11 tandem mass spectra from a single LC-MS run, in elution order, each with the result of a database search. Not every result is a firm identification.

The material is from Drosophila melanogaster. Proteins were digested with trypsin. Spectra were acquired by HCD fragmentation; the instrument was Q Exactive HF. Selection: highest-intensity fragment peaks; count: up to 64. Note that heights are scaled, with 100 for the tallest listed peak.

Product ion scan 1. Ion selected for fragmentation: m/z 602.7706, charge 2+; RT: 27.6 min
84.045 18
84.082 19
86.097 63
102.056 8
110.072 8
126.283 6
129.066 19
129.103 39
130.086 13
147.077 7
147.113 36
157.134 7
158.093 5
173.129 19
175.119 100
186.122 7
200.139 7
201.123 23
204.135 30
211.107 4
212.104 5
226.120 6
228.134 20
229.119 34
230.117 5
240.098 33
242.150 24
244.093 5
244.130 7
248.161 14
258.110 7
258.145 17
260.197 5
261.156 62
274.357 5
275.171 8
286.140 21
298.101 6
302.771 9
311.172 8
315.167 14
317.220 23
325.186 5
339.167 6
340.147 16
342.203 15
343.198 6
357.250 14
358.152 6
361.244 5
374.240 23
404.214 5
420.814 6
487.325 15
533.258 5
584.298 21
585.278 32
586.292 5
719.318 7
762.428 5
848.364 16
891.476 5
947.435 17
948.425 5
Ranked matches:
1. EQVEE[Carbamidomethyl]EAEGK | 0.65
Fragment matches:
ion	m/z
imm E-H2O	84.05
imm K-NH3	84.08
a1	102.06
y1-H2O	129.10
y1-NH3	130.09
y1	147.11
y2-H2O	186.12
y2	204.14
a2	230.12
b2-H2O	240.10
b2	258.11
y3-H2O	315.17
b3-H2O	339.17
b3-NH3	340.15
y4	404.21
y5	533.26
y6	719.32
y7	848.36
y8	947.44

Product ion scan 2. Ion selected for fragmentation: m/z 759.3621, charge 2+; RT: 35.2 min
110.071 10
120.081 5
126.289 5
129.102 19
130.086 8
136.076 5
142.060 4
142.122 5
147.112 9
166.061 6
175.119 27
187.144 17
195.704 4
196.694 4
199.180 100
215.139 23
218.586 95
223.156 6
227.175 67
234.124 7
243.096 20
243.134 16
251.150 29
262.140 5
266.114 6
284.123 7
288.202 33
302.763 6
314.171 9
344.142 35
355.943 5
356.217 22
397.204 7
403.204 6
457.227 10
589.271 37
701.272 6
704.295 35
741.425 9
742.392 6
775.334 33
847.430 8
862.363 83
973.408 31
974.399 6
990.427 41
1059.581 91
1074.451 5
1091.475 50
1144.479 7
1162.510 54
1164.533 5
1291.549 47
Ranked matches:
1. LLEATQSADE[Carbamidomethyl]NNR | 0.75
Fragment matches:
ion	m/z
y1	175.12
a2	199.18
int LE-CO	215.14
b2	227.18
int LE	243.13
int LEA	314.17
b3	356.22
y3	403.20
y4	589.27
y5	704.30
y6	775.33
y7	862.36
y8-NH3	973.41
y8	990.43
y9-NH3	1074.45
y9	1091.48
y10	1162.51
y11	1291.55

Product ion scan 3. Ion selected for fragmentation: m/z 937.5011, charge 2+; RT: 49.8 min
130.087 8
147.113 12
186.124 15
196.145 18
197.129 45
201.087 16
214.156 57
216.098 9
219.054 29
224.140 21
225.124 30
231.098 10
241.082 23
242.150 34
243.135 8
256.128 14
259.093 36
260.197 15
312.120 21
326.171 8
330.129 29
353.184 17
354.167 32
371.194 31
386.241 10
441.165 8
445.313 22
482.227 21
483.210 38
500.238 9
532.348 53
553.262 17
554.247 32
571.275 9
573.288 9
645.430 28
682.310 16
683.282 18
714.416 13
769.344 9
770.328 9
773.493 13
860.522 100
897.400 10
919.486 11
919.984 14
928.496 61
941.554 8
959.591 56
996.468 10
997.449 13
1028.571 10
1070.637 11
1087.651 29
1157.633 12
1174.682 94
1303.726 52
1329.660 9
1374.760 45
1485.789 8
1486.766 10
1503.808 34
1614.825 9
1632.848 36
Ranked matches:
1. QLEEAESQVSQLSK[Carbamidomethyl]IK | 0.90
Mods: carbamidomethylation on K14
Formula: C79H136N22O30
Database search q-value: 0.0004
Fragment matches:
ion	m/z
y1-NH3	130.09
y1	147.11
int EA	201.09
a2	214.16
int SQ	216.10
b2-H2O	224.14
b2-NH3	225.12
int EE-CO	231.10
int EE-H2O	241.08
b2	242.15
int LE	243.14
int EE	259.09
y2	260.20
int EEA-H2O	312.12
int EEA	330.13
b3-H2O	353.18
b3-NH3	354.17
b3	371.19
int LSK[Carbamidomethyl]	386.24
y3	445.31
b4-H2O	482.23
b4-NH3	483.21
b4	500.24
y4	532.35
b5-H2O	553.26
b5-NH3	554.25
b5	571.28
y5	645.43
b6-H2O	682.31
b7-H2O	769.34
b7-NH3	770.33
y6	773.49
y7	860.52
b8-H2O	897.40
prec-H2O++	928.50
y8	959.59
b9-H2O	996.47
b9-NH3	997.45
y9	1087.65
y10	1174.68
y11	1303.73
y12	1374.76
y13-H2O	1485.79
y13-NH3	1486.77
y13	1503.81
y14	1632.85

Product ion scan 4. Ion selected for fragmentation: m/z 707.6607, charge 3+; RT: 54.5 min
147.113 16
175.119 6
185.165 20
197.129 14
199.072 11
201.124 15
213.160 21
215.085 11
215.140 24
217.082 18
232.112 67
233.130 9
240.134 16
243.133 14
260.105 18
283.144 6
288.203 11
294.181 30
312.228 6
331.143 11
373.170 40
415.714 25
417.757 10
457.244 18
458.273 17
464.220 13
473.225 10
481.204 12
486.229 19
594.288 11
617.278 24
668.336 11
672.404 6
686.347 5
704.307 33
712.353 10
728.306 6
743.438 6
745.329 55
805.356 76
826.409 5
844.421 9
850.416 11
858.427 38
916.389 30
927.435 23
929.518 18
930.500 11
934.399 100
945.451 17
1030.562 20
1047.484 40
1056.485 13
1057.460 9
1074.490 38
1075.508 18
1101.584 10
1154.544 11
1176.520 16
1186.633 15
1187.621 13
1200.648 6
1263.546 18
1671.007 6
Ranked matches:
1. C[Carbamidomethyl]VAK[Carbamidomethyl]NDLSEIETSC[Carbamidomethyl]YFK | 0.70
Fragment matches:
ion	m/z
y1	147.11
int SE-H2O	199.07
int LS	201.12
int EI-CO	215.14
int SE	217.08
a2	232.11
int EI	243.13
b2	260.11
y2	294.18
b3	331.14
b6++	373.17
y3	457.24
b8-H2O++	464.22
b8++	473.23
int AK[Carbamidomethyl]ND	486.23
b10++	594.29
y4	617.28
y5	704.31
b6-NH3	728.31
b6	745.33
y6	805.36
b7	858.43
y7-H2O	916.39
b8-H2O	927.44
y7	934.40
b8	945.45
y8	1047.48
b9-H2O	1056.49
b9-NH3	1057.46
b9	1074.49
y9	1176.52
y10	1263.55

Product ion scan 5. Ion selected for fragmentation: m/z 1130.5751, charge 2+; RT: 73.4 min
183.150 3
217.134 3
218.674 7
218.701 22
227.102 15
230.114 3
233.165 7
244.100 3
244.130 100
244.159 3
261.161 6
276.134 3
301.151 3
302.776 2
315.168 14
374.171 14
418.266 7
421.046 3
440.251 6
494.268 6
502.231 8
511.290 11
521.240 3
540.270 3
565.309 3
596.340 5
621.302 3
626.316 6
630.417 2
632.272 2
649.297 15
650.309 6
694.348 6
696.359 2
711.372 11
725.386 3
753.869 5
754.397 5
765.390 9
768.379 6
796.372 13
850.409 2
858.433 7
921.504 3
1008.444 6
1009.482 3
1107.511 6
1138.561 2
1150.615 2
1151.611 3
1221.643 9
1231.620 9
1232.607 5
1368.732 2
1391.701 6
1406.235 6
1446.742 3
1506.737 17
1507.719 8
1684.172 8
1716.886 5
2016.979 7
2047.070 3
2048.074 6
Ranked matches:
1. FPEFQFPDVK[Carbamidomethyl]VDPITQAPQ | 0.75
Fragment matches:
ion	m/z
a2	217.13
y2-NH3	227.10
int TQ	230.11
y2	244.13
int FQ	276.13
int TQA	301.15
y3	315.17
b3	374.17
int PITQ	440.25
int PEFQ	502.23
int PITQA	511.29
b4	521.24
int PDVK[Carbamidomethyl]V	596.34
a5	621.30
b5-NH3	632.27
b5	649.30
b11++	696.36
int PDVK[Carbamidomethyl]VD	711.37
b12++	753.87
y7	754.40
b6	796.37
b14-NH3++	850.41
b8	1008.44
b9	1107.51
b11	1391.70
y13-H2O	1446.74
b12	1506.74
b14	1716.89
b17	2016.98

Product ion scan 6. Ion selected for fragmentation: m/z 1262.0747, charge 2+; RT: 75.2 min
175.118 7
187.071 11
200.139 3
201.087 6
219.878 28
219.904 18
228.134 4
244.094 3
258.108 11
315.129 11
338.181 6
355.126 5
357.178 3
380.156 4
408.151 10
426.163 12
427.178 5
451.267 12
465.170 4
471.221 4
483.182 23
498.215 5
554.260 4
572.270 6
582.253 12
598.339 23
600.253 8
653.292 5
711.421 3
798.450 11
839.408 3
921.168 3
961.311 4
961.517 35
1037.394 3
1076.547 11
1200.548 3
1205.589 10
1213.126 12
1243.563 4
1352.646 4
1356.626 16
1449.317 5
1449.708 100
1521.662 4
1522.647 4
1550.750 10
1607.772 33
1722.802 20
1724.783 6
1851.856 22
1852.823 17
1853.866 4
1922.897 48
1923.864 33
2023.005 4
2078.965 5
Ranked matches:
1. EGGEAGVAEDGTPFEDYSIFLYR selected as M+1 | 0.99
Mods: none
Formula: C113H160N26O40
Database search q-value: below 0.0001
Fragment matches:
ion	m/z
y1	175.12
b2	187.07
int EA	201.09
int AGV	228.13
b3	244.09
int GEA	258.11
int GGEA	315.13
y2	338.18
b4-H2O	355.13
int EAGV	357.18
b5-H2O	426.16
y3	451.27
b6-H2O	483.18
a7	572.27
b7-H2O	582.25
y4	598.34
b7	600.25
b8-H2O	653.29
y5	711.42
y6	798.45
y7	961.52
y8	1076.55
y9	1205.59
y10	1352.65
y11	1449.71
y12	1550.75
y13	1607.77
y14	1722.80
y15	1851.86
y16	1922.90
y18	2078.97

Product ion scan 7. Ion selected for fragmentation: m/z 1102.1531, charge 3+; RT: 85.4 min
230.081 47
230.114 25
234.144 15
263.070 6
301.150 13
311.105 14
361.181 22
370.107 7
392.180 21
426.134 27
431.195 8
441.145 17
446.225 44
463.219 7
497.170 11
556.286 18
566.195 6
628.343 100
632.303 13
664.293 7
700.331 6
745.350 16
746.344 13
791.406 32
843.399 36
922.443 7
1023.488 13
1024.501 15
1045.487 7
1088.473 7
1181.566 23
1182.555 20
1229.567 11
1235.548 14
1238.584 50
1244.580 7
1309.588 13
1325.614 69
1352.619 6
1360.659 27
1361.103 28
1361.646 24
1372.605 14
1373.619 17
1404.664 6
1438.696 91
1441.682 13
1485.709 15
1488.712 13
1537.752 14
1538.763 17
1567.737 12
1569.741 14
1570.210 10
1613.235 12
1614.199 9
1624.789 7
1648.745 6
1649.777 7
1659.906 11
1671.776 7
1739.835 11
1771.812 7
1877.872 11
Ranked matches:
1. YM[Oxidation]DASPATGDFESMLSVLHFNMPNWPDSK selected as M+1 | 0.90
Mods: oxidation on M2
Formula: C146H211N35O47S3
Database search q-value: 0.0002
Fragment matches:
ion	m/z
int ATG	230.11
y2	234.14
b2	311.11
b3	426.13
y4	446.23
b4	497.17
b5-H2O	566.20
y5	632.30
y6	746.34
y7	843.40
y9	1088.47
y10	1235.55
y11	1372.61
y11 isotope	1373.62
y13-NH3	1567.74
y14	1671.78

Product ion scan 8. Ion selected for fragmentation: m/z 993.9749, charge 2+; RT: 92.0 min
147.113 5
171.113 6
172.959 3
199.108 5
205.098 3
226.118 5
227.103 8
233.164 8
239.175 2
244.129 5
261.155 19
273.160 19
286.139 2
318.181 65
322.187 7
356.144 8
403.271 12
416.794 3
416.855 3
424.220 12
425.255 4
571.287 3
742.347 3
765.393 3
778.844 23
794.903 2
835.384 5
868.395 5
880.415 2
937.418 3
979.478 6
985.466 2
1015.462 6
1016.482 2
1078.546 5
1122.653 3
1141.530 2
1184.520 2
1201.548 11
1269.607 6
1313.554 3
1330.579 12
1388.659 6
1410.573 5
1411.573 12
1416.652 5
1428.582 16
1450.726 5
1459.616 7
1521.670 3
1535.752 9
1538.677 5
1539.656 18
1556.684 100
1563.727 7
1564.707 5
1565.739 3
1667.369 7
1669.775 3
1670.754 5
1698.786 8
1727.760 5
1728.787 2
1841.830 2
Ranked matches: no peptide assigned

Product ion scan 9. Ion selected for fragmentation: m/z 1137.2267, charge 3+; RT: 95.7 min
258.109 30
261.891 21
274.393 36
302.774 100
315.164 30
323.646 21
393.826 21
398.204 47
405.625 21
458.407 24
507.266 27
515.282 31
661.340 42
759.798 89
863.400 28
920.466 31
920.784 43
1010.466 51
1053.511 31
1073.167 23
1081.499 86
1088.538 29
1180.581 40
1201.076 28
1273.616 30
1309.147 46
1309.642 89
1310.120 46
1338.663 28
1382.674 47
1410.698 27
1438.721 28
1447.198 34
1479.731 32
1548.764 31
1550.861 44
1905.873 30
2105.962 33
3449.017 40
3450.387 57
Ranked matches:
1. TVSQVEFAEQLAALLEDHM[Oxidation]VVAFEENGLSSK selected as M+2 | 0.90
Mods: oxidation on M19
Formula: C149H235N37O52S
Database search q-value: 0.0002
Fragment matches:
ion	m/z
int VSQ	315.16
b4-H2O	398.20
b5	515.28
y8	863.40
y9	1010.47
y10	1081.50
y20++	1088.54
y11	1180.58
y23++	1273.62
y24++	1309.15
y24++ isotope	1309.64
y25++	1382.67
y26++	1447.20

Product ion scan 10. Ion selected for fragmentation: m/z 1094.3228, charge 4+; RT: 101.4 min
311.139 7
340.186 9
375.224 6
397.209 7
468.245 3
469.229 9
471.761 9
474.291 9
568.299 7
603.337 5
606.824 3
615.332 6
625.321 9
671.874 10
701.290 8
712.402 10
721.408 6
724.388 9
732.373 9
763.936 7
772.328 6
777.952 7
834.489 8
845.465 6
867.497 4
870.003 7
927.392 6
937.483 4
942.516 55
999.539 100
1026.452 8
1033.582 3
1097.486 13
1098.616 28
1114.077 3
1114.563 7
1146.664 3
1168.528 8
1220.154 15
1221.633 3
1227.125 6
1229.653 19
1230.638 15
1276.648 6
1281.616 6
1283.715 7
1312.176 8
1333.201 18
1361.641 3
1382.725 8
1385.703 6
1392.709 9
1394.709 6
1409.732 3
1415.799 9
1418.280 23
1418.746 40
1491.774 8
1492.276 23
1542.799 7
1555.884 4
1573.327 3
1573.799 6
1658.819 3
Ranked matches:
1. LVPLEQTIK[Carbamidomethyl]GFSAILAGDYDHLPEVAFYMVGPIEEVVEK | 0.30
Fragment matches:
ion	m/z
int FY	311.14
int PLE	340.19
y3	375.22
int PEVA	397.21
int PLEQ	468.25
int PIEE	469.23
y8++	471.76
y4	474.29
int PIEEV	568.30
y5	603.34
y11-NH3++	606.82
y11++	615.33
b13-H2O++	712.40
b13++	721.41
y6	732.37
b14++	777.95
b15++	834.49
y7	845.47
b16++	870.00
y8	942.52
y9	999.54
y10	1098.62
b22++	1220.15
y11	1229.65
y22-NH3++	1281.62
b11	1283.72
b24++	1333.20
b25++	1382.73
y12	1392.71
b26-NH3++	1409.73
b27++	1491.77
b27++ isotope	1492.28
b28++	1573.33

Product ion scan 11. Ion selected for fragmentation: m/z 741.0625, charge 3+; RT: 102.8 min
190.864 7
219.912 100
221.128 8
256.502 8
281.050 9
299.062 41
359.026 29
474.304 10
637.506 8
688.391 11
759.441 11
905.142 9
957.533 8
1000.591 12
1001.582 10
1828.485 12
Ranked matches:
1. TFDC[Carbamidomethyl]ATLAAGLVLQAVDSVLR selected as M+1 | 0.60
Fragment matches:
ion	m/z
a2	221.13
y4	474.30
y6	688.39
y7	759.44
y9	1000.59